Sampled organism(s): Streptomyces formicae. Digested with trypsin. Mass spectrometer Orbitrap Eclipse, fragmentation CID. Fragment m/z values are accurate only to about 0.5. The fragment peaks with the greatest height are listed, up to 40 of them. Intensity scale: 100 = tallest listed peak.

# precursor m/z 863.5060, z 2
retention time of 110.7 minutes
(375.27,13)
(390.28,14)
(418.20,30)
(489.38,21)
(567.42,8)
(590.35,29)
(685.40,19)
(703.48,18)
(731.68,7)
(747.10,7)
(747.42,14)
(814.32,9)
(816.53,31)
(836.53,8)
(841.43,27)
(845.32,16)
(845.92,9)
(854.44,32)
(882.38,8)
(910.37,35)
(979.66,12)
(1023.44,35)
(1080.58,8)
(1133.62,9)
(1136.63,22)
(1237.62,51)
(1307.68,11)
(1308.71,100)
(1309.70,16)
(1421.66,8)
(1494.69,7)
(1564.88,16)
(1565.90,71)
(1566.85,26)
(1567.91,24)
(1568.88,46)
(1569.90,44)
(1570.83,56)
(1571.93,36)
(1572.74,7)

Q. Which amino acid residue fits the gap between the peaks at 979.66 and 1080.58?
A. The residue mass of threonine (T) is 101.05, which matches the gap of 100.92.

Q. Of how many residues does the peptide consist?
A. 13 residues in total.

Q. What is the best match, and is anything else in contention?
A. (tmtpro)-LATILYTAAESLR
Confidence: confident, 99%

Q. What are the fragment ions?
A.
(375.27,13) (y3)
(390.28,14) (a1)
(418.20,30) (b1)
(489.38,21) (b2)
(567.42,8) (none)
(590.35,29) (b3)
(685.40,19) (b4-H2O)
(703.48,18) (b4)
(731.68,7) (none)
(747.10,7) (none)
(747.42,14) (y7)
(814.32,9) (none)
(816.53,31) (b5)
(836.53,8) (none)
(841.43,27) (none)
(845.32,16) (none)
(845.92,9) (none)
(854.44,32) (parent-H2O++)
(882.38,8) (none)
(910.37,35) (y8)
(979.66,12) (b6)
(1023.44,35) (y9)
(1080.58,8) (b7)
(1133.62,9) (b8-H2O)
(1136.63,22) (y10)
(1237.62,51) (y11)
(1307.68,11) (none)
(1308.71,100) (y12)
(1309.70,16) (y12 13C)
(1421.66,8) (none)
(1494.69,7) (none)
(1564.88,16) (none)
(1565.90,71) (none)
(1566.85,26) (none)
(1567.91,24) (none)
(1568.88,46) (none)
(1569.90,44) (none)
(1570.83,56) (none)
(1571.93,36) (none)
(1572.74,7) (none)

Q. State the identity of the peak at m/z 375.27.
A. What appears at m/z 375.27 is y3, namely the last 3 residues (SLR), charge 1+.

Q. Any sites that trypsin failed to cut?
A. It has none.

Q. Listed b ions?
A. b1, b2, b3, b4, b5, b6 and b7.